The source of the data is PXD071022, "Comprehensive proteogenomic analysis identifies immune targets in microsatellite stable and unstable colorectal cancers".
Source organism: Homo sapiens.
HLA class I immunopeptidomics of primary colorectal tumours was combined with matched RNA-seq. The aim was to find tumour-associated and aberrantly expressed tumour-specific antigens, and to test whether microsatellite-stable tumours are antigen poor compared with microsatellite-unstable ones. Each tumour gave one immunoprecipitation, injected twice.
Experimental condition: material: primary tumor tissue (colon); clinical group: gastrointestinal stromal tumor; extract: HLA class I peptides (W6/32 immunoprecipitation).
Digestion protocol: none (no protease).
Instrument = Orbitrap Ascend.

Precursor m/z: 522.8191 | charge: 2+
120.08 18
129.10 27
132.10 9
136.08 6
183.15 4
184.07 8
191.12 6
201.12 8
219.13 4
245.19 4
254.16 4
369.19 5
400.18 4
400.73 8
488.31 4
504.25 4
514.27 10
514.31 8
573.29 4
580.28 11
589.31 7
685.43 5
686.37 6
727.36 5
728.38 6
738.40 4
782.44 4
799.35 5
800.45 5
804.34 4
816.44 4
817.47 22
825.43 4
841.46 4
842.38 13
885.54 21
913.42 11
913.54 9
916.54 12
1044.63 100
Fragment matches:
m/z 132.10: y(1) +L
m/z 245.19: y(2) +I
m/z 488.31: y(4) +KD
m/z 817.47: y(7) +SEI
m/z 916.54: y(8) +V
m/z 685.43: b(6)
m/z 800.45: b(7) +D
m/z 400.73: b(7)^2+
m/z 913.54: b(8) +I
m/z 782.44: b(7)-H2O
m/z 885.54: a(8)
m/z 514.31: p-NH3^2+
m/z 1044.63: p
Candidate peptides:
- KVSEIKDIL (confidence 99%)
Modifications: none; Monoisotopic mass: 1043.6227 Da; Precursor error: +0.9 ppm; Intensity explained: 52%; Backbone bonds with an ion: 6 of 8; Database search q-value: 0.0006; From protein: Laminin subunit beta-1 (LAMB1, P07942); Protein positions: 1226-1234; Protein's organism: Homo sapiens; Order taken from the database: S3-I5